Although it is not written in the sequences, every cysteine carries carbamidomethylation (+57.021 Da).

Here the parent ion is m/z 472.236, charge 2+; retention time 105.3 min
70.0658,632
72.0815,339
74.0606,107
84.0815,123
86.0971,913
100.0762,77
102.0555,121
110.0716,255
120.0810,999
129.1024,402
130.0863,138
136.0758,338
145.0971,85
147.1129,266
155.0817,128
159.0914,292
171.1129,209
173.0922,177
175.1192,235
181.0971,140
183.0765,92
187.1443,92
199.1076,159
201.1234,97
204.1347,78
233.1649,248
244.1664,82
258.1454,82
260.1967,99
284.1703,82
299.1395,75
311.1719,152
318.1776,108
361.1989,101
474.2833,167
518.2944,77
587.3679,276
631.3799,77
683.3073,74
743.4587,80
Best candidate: FLEFMEK (0.90)
Calculated monoisotopic mass: 942.4521 Da; Matched intensity: 41%; Bonds covered: 2 of 6; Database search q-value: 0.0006; Stretches of unproven order: F1-L2, E3-E6
Annotated peaks:
84.08 immonium K-17
86.10 immonium L/I
102.06 immonium E
120.08 immonium F
129.10 y1-18
130.09 y1-17
147.11 y1
233.16 a2
258.15 y2-18
683.31 y5

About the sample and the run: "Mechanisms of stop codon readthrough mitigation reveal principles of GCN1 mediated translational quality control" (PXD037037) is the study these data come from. Organisms in this study: Caenorhabditis elegans and Homo sapiens. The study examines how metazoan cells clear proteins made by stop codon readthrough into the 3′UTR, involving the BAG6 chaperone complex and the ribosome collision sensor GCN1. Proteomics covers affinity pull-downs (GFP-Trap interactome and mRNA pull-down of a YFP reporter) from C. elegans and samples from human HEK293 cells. Digestion protease: trypsin. For these measurements the instrument was Q Exactive HF and fragmentation was done by HCD.